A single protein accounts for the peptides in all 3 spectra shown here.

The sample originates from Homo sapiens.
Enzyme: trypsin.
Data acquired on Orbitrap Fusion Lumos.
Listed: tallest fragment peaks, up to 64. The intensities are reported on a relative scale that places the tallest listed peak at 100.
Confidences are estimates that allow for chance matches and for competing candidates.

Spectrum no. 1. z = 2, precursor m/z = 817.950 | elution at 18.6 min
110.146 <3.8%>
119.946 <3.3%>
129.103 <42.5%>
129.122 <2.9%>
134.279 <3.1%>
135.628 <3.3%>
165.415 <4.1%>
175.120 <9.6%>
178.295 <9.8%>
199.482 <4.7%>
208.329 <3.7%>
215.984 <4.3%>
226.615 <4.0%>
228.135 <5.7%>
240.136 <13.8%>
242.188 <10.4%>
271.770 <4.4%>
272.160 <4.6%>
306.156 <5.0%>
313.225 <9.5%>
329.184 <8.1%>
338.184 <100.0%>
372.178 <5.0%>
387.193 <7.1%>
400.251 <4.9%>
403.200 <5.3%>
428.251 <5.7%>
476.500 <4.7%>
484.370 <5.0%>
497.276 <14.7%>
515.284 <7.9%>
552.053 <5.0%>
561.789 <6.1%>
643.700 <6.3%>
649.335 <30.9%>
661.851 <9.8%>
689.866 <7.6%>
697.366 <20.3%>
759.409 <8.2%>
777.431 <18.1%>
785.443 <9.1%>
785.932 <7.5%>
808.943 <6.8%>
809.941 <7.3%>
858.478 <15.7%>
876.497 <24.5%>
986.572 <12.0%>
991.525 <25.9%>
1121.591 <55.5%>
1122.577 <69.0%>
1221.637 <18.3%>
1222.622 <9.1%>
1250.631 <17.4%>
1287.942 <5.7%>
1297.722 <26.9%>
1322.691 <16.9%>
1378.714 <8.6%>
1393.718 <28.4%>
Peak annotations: 338.184 is y2, 1122.577 is y9, 649.335 is y5, 1393.718 is y12, 1297.722 is b12, 991.525 is y8, 876.497 is y7, 697.366 is y12 2+, 1221.637 is y10, 777.431 is y6, 1322.691 is y11, 858.478 is b8, 986.572 is b9, 242.188 is b2, 661.851 is y11 2+, 175.120 is y1, 313.225 is b3, 759.409 is b7, 808.943 is prec-H2O 2+, 561.789 is y9 2+, 403.200 is int ATVM, 272.160 is int ATV
Proposed peptides:
- IKATVMDVKPVDYR	0.99

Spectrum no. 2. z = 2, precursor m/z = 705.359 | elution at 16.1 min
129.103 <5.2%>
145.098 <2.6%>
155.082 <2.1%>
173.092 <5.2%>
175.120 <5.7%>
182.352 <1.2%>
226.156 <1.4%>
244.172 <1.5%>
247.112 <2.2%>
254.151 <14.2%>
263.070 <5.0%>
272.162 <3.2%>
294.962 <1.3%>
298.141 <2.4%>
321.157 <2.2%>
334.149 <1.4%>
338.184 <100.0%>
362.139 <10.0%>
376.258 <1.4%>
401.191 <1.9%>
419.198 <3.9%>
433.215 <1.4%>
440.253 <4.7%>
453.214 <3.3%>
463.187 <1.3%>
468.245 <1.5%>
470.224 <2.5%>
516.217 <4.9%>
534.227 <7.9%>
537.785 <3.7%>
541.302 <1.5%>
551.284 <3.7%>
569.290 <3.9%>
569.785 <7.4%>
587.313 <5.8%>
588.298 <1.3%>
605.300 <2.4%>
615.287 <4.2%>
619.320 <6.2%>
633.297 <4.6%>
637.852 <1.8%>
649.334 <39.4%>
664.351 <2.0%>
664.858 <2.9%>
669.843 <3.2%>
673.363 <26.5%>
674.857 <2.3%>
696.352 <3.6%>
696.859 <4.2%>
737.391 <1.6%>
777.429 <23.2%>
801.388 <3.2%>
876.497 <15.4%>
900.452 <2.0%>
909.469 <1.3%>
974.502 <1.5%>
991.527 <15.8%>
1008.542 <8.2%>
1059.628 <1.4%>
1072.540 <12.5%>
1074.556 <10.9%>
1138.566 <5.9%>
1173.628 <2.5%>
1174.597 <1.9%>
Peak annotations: 338.184 is y2, 649.334 is y5, 673.363 is prec-CH4SO 2+, 777.429 is y6, 991.527 is y8, 876.497 is y7, 254.151 is b3-H2O, 1072.540 is b10, 362.139 is int VM[+15.9949]D, 1008.542 is b10-CH4SO, 534.227 is b5, 569.785 is y9 2+, 619.320 is y10 2+, 1138.566 is y9, 175.120 is y1, 173.092 is b2, 263.070 is int M[+15.9949]D, 516.217 is b5-H2O, 440.253 is int DVKP, 633.297 is b6, 696.859 is prec-H2O 2+ isotope, 615.287 is b6-H2O, 419.198 is b4, 537.785 is y9-CH4SO 2+, 696.352 is prec-H2O 2+, 453.214 is y3, 272.162 is b3, 669.843 is y11 2+, 145.098 is a2, 470.224 is b5-CH4SO, 1173.628 is y10-CH4SO, 605.300 is a6, 321.157 is y2-NH3, 247.112 is int VM[+15.9949], 155.082 is b2-H2O, 401.191 is b4-H2O, 974.502 is y8-NH3, 226.156 is int KP, 463.187 is int TVM[+15.9949]D
Proposed peptides:
- ATVM[+15.9949]DVKPVDYR	0.99

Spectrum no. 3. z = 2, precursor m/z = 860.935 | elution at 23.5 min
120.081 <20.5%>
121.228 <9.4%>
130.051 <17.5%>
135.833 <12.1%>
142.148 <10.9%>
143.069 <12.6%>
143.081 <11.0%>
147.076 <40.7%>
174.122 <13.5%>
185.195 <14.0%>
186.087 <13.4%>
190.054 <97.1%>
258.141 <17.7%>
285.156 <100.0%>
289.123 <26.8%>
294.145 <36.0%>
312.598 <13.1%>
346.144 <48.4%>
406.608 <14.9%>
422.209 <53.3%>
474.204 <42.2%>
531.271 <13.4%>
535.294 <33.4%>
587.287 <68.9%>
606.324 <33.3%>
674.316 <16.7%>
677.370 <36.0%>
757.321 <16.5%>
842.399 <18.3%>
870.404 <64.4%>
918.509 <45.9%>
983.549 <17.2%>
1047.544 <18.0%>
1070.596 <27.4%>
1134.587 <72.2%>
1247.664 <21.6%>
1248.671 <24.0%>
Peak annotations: 285.156 is int VGQ, 190.054 is b1, 1134.587 is y11, 587.287 is b5, 422.209 is y3, 346.144 is b3, 918.509 is y9, 474.204 is b4, 677.370 is y6, 535.294 is y4, 606.324 is y5, 289.123 is b2, 1248.671 is y12 isotope, 1247.664 is y12, 1047.544 is y10, 258.141 is y2-NH3, 983.549 is y10-CH4SO, 674.316 is b6, 186.087 is int GQ, 143.081 is int AA
Proposed peptides:
- [+42.0106]-M[+15.9949]VGQLSEGAIAAIM[+15.9949]QK	0.99

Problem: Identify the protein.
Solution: Replication protein A 70 kDa DNA-binding subunit (RPA1, P27694).

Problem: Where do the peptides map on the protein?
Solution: MVGQLSEGAIAAIMQK (1-16), IKATVMDVKPVDYR (587-600), ATVMDVKPVDYR (589-600).

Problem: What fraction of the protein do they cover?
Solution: Together they cover 30 out of 616 residues (5%).